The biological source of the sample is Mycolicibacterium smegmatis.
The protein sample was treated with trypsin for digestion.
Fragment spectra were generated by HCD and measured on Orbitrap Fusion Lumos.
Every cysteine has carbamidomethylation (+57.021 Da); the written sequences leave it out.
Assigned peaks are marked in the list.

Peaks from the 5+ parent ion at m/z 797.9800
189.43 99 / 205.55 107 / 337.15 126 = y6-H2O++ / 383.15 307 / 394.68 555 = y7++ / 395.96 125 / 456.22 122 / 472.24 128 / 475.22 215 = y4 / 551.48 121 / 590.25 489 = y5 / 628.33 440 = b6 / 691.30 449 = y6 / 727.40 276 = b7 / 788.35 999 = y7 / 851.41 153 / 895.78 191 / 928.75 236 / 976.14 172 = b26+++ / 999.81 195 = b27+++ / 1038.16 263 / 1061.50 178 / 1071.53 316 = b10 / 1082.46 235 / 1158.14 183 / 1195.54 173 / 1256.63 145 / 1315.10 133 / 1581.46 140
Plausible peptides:
* KVEN(+0.98)GVVTDQIDYLTADEEDRHVVAQANSPTDENGR 0.85
Modified residues: deamidation on N4
Monoisotopic mass: 3984.8573 Da
Precursor error: +1.6 ppm
Share of listed intensity explained: 58%
Bonds covered: 9 of 35
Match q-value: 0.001
Source protein: DNA-directed RNA polymerase subunit beta (rpoB, P60281)
Location: 509-544
Organism: Mycolicibacterium smegmatis
Residues the ladder does not order: K1-V6, T8-Q10, I11-Q26, N28-S29, E33-R36